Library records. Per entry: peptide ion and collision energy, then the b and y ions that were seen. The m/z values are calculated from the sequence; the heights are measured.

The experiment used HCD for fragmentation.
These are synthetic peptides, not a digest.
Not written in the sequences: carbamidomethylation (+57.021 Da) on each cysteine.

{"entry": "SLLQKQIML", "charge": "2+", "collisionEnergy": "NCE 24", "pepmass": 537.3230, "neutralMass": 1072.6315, "msms": [[132.1019, 24, "y1+"], [201.1234, 32, "b2+"], [263.1424, 49, "y2+"], [314.2074, 12, "b3+"], [349.7134, 6, "b6++"], [376.2264, 2, "y3+"], [406.2554, 21, "b7++"], [437.2650, 39, "y7++"], [442.2660, 7, "b4+"], [471.7757, 21, "b8++"], [493.8070, 2, "y8++"], [504.2850, 2, "y4+"], [570.3610, 4, "b5+"], [632.3800, 20, "y5+"], [698.4196, 24, "b6+"], [760.4386, 29, "y6+"], [811.5036, 100, "b7+"], [873.5226, 40, "y7+"], [942.5441, 35, "b8+"]]}

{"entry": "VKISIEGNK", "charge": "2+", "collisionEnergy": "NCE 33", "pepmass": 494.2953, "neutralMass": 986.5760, "msms": [[147.1128, 48, "y1+"], [228.1707, 28, "b2+"], [261.1557, 12, "y2+"], [318.1772, 27, "y3+"], [341.2547, 11, "b3+"], [444.7611, 33, "y8++"], [447.2198, 21, "y4+"], [560.3038, 13, "y5+"], [647.3359, 64, "y6+"], [760.4199, 100, "y7+"], [888.5149, 53, "y8+"]]}

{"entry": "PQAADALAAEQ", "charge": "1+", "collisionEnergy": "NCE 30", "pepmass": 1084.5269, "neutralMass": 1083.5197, "msms": [[147.0764, 10, "y1+"], [226.1186, 54, "b2+"], [297.1557, 67, "b3+"], [368.1928, 58, "b4+"], [418.1932, 5, "y4+"], [483.2198, 100, "b5+"], [554.2569, 55, "b6+"], [602.3144, 6, "y6+"], [667.3409, 40, "b7+"], [738.3781, 34, "b8+"], [809.4152, 19, "b9+"], [938.4578, 13, "b10+"]]}

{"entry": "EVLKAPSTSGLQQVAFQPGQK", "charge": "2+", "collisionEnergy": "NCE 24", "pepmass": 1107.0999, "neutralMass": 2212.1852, "msms": [[429.2456, 100, "y4+"], [470.2973, 33, "b4+"], [541.3344, 100, "b5+"], [775.4097, 17, "y7+"], [936.5023, 17, "y18++"], [993.0444, 17, "y19++"], [1672.8654, 83, "y16+"], [1743.9025, 33, "y17+"], [1784.9541, 33, "b17+"]]}

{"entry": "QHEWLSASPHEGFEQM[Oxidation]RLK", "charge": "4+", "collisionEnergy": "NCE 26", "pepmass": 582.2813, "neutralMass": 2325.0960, "msms": [[147.1128, 8, "y1+"], [463.2311, 46, "y11+++"], [492.2418, 15, "y12+++"], [544.9315, 23, "y14+++"], [577.2872, 8, "y9++"], [582.6262, 100, "y15+++"], [644.6526, 8, "y16+++"], [645.8166, 15, "y10++"], [694.3307, 77, "b5+"], [737.8590, 23, "y12++"], [773.3776, 54, "y13++"], [816.8936, 69, "y14++"], [873.4356, 15, "y15++"]]}

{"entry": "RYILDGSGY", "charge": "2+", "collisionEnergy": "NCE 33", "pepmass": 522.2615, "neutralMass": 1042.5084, "msms": [[182.0812, 100, "y1+"], [239.1026, 58, "y2+"], [273.6736, 1, "b4++"], [320.1717, 5, "b2+"], [326.1347, 4, "y3+"], [331.1870, 2, "b5++"], [383.1561, 2, "y4+"], [433.2558, 27, "b3+"], [546.3398, 32, "b4+"], [661.3668, 47, "b5+"], [718.3882, 25, "b6+"], [805.4203, 42, "b7+"], [862.4418, 58, "b8+"]]}

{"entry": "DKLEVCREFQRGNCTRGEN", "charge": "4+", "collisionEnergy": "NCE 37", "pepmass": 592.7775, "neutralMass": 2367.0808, "msms": [[133.0608, 14, "y1+"], [244.1292, 13, "b2+"], [357.2133, 7, "b3+"], [486.2558, 1, "b4+"], [541.9183, 2, "y13+++"], [576.2736, 2, "y5+"], [595.2619, 5, "y14+++"], [596.2678, 2, "y10++"], [628.2847, 18, "y15+++"], [669.8020, 5, "y11++"], [671.2989, 75, "y16+++"], [703.0022, 2, "b17+++"], [708.9936, 100, "y17+++"], [734.3233, 4, "y12++"], [736.3043, 2, "y6+"], [746.0164, 2, "b18+++"], [751.6919, 2, "y18+++"], [907.3687, 3, "y8+"]]}

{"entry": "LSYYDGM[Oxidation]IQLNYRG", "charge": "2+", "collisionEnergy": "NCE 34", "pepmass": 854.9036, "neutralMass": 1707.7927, "msms": [[201.1234, 30, "b2+"], [232.1404, 18, "y2+"], [364.1867, 10, "b3+"], [395.2037, 29, "y3+"], [509.2467, 52, "y4+"], [622.3307, 74, "y5+"], [750.3893, 100, "y6+"], [863.4734, 65, "y7+"], [1010.5088, 9, "y8+"], [1067.5303, 34, "y9+"], [1182.5571, 55, "y10+"], [1345.6205, 20, "y11+"]]}